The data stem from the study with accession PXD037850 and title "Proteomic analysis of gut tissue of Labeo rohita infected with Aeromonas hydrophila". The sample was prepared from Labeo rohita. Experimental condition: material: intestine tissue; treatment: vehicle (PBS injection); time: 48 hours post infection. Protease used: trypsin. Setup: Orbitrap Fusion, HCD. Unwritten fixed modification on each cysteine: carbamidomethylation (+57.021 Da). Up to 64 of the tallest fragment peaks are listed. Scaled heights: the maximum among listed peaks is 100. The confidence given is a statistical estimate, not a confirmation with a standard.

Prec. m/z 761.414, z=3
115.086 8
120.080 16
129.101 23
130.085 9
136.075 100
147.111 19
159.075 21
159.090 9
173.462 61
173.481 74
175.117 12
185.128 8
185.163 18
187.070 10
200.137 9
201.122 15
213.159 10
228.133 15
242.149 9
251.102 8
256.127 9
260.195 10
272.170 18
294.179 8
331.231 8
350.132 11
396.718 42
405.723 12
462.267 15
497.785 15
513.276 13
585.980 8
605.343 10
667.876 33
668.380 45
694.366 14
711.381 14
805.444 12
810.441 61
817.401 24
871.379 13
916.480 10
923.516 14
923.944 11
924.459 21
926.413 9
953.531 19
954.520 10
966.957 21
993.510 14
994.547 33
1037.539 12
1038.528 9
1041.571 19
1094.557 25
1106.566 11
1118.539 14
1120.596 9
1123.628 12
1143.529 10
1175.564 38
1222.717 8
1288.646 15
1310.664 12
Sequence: RAEGVPTVIAIGSDVDEEILAK, 0.90
PTMs: none
Intensity explained: 33%
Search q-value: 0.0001
Source protein: Phosphorylase b kinase regulatory subunit (ROHU_015029, A0A498NR97)
Residues: 942-963
Protein's organism: Labeo rohita
Precursor neutral mass: 2281.220 Da
Stretches of unproven order: R1-V5, P6-T7, S13-D14, V15-I19, L20-A21
Annotation:
ion	m/z
y1-H2O+	129.101
y1-NH3+	130.085
y1+	147.111
y2-H2O+	200.137
y2-NH3+	201.122
internal-AIG	242.149
y3+	331.231
b8-H2O++	396.718
b8++	405.723
b9++	462.267
b10++	497.785
b5+	513.276
b7+	711.381
b8+	810.441
y8+	916.480
b9+	923.516
y19-H2O++	954.520
b10+	994.547
y10+	1118.539
y11+	1175.564
y12+	1288.646